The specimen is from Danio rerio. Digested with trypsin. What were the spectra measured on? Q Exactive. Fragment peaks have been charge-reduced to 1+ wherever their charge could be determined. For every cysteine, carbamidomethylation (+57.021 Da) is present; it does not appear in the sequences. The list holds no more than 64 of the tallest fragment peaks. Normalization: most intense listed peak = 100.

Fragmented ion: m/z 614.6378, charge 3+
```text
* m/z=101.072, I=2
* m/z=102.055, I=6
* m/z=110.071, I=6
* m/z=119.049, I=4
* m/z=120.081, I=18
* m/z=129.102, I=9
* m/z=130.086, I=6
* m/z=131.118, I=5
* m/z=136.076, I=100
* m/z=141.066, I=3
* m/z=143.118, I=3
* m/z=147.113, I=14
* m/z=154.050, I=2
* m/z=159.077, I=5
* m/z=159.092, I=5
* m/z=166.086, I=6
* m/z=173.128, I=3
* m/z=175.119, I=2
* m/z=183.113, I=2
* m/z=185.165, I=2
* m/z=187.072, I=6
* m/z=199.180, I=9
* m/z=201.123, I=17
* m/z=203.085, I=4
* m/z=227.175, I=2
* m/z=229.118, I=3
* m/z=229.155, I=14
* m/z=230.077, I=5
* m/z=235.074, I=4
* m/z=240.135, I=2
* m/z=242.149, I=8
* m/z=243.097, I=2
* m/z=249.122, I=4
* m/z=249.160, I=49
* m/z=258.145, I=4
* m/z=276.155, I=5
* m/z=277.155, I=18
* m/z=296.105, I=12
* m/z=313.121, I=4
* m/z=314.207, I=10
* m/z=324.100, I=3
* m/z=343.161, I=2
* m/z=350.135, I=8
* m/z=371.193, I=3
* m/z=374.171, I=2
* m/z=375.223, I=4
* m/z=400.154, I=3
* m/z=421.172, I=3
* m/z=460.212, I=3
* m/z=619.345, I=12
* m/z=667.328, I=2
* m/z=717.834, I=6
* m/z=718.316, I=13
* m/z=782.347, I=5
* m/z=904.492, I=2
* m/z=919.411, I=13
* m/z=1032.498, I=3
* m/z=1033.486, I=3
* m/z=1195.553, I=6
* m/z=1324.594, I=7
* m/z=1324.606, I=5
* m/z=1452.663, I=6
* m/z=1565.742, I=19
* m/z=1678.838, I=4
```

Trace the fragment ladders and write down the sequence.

In neutral form, the 3+ precursor at m/z 614.6378 has a mass of 1840.892 Da.

The y series goes from the C-terminus, and its starting value is water plus a proton (19.018):
y1 147.113: +128.095 = K
y2 276.155: +129.042 = E
y3 375.223: +99.068 = V
y5 667.328: +292.105 = maybe E + Y; order not shown
y6 782.347: +115.019 = D
y7 919.411: +137.064 = H
y8 1032.498: +113.087 = L/I
y9 1195.553: +163.055 = Y
y10 1324.606: +129.053 = E
y11 1452.663: +128.057 = Q
y12 1565.742: +113.079 = L/I
y13 1678.838: +113.096 = L/I
Subtract the last y ion from the whole peptide (MH+): 163.06 = Y

Combined: YLLQEYLHD(292.105 Da)VEK. These steps give only the mass of each gap. Leu and Ile weigh the same, so both are written L.

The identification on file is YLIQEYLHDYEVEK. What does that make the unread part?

YE accounts for the 292.105 gap (calc. 292.106).
Peptide mass: 1840.888 Da (calculated).

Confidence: almost certain
Fragment ions:
101.072	imm(Q)
102.055	imm(E)
110.071	imm(H)
129.102	y1-H2O
130.086	y1-NH3
136.076	imm(Y)
147.113	y1
199.180	internal LI-CO
201.123	internal EV-CO
227.175	internal LI
229.118	internal EV
242.149	internal IQ
249.160	a2
258.145	y2-H2O
276.155	y2
277.155	b2
371.193	internal IQE
375.223	y3
421.172	internal QEY
460.212	y7^2
667.328	y5
717.834	y11-H2O^2
718.316	y11-NH3^2
782.347	y6
919.411	y7
1032.498	y8
1195.553	y9
1324.606	y10
1452.663	y11
1565.742	y12
1678.838	y13